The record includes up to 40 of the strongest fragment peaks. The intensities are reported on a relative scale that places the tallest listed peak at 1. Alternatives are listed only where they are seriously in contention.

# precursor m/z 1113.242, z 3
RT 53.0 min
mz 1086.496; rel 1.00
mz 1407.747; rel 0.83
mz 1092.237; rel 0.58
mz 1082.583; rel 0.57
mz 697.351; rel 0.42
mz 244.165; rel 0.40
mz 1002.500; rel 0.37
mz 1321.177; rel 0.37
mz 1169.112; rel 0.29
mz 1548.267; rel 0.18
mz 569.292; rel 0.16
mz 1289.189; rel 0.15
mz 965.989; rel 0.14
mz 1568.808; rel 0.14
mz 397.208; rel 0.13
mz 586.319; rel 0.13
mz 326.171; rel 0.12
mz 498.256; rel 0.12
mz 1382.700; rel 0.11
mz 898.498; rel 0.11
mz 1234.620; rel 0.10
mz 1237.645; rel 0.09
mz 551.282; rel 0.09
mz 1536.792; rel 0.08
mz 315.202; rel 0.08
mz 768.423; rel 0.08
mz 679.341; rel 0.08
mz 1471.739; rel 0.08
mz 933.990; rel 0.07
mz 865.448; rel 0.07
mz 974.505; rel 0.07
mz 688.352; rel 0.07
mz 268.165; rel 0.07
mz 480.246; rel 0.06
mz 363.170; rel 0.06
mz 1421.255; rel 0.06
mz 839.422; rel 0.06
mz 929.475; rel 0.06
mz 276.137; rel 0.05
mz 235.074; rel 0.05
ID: APVETAQPAHPSPVSVSM[Oxidation]KPDLPSPLSSQAAPK (confidence 99%)
Modified residues: oxidation on M18
Monoisotopic mass: 3336.7024 Da
Matched intensity: 63%
Cleavages seen: 15 of 32
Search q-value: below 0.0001
Protein: Msx2-interacting protein (Spen, Q62504)
Residues: 3402-3434
Organism: Mus musculus
Observed mass: 3336.704 Da
Order not fixed by the main ion series: A1-V3, P8-A9, P11-V14, S15-V16, S17-M18, P20-L22, P23-S24, P25-A30, P32-K33
Identified fragments:
| m/z | ion |
|---|---|
| 235.074 | internal SM[Oxidation] |
| 244.165 | y2 |
| 268.165 | b3 |
| 276.137 | internal M[Oxidation]K |
| 315.202 | y3 |
| 326.171 | internal PVE |
| 363.170 | internal SM[Oxidation]K |
| 397.208 | b4 |
| 480.246 | b5-H2O |
| 498.256 | b5 |
| 551.282 | b6-H2O |
| 569.292 | b6 |
| 679.341 | b7-H2O |
| 697.351 | b7 |
| 768.423 | y15(2+) |
| 865.448 | b9 |
| 898.498 | y9 |
| 965.989 | b19(2+) |
| 974.505 | a10 |
| 1002.500 | b10 |
| 1082.583 | y11 |
| 1289.189 | y26-CH4SO(2+) |
| 1321.177 | y26(2+) |
| 1382.700 | b14 |
| 1407.747 | y14 |
| 1568.808 | b16 |

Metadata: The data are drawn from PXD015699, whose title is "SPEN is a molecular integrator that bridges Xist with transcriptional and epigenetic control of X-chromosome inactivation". Sampled organism(s): Mus musculus. Recorded for this sample: material: nuclear extract; extract: GFP-trap immunoprecipitate. Proteins were proteolysed with trypsin. Precursors were fragmented using HCD; instrument: Q Exactive HF-X.